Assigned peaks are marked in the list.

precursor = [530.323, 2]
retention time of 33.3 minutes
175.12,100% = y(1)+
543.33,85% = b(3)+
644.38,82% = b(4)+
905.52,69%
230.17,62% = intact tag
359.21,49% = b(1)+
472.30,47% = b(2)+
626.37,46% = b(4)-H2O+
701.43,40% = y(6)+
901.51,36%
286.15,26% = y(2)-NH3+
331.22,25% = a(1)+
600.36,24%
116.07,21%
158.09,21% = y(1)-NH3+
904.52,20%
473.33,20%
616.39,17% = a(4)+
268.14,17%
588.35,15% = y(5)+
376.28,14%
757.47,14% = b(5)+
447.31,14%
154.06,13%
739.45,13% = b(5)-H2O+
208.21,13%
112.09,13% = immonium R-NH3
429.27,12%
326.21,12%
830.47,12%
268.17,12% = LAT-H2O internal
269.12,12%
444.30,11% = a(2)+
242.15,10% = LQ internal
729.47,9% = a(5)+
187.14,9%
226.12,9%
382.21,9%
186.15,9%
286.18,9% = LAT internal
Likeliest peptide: [TMT6plex]-ELATLQR (99%)
Chemical formula: C43[13C]4H83N12[15N]O14
Calculated monoisotopic mass: 1058.6287 Da
Explained intensity: 67%
Bond coverage: 6 of 6
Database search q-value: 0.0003
Protein: Ras GTPase-activating-like protein IQGAP1 (IQGAP1, P46940)
Residues: 432-438
Protein's organism: Homo sapiens
Observed mass: 1058.631 Da
Order taken from the database: none

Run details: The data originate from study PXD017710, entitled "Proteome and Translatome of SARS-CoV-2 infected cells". In terms of species, the sample is from Homo sapiens. Experimental condition: run type: fraction series; material: cells; fraction: 3. The protease here was trypsin. Tandem mass spectra were obtained on Q Exactive HF by means of HCD fragmentation.